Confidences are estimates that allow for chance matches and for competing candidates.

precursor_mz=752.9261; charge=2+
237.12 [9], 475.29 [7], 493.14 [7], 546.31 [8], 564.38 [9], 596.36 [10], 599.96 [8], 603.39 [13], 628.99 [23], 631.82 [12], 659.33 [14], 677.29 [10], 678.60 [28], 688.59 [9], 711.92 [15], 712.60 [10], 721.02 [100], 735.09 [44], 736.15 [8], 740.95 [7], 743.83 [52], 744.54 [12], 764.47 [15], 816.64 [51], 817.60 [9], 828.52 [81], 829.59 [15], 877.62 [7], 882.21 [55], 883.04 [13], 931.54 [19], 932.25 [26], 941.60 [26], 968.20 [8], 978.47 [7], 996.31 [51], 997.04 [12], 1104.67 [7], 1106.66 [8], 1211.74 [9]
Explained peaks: 603.39 is y5, 828.52 is y7 +PK, 941.60 is y8 +L, 1104.67 is y9 +Y, 596.36 is y10²⁺ +S, 631.82 is y11²⁺ +A, 688.59 is y12²⁺ +L, 564.38 is b5, 677.29 is b6 +L, 546.31 is b5-H2O, 659.33 is b6-H2O, 743.83 is prec-H2O²⁺, 829.59 is y7 13C
Interpretation: ELASYLPKPM[Oxidation]VIK
Confidence in the match: 0.99
Modified residues: oxidation on M10; Precursor mass error: +0.4 ppm; Share of listed intensity explained: 32%; Protein: Probable glycine dehydrogenase (decarboxylating) subunit 2 (gcvPB, A6QH79); Order taken from the database: P7-K8, P9-K13

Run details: The sample was obtained from Staphylococcus aureus subsp. aureus str. Newman. The sample: strain: Newman; material: cells; medium: chemically defined medium without methionine; treatment: methionine addition after methionine deprivation; dose: 10 mM methionine; time: 60 min after methionine addition; method: Orbitrap Elite, label-free. The protein sample was treated with trypsin for digestion. How were the ions fragmented? By CID. Fragment m/z values are accurate only to about 0.5.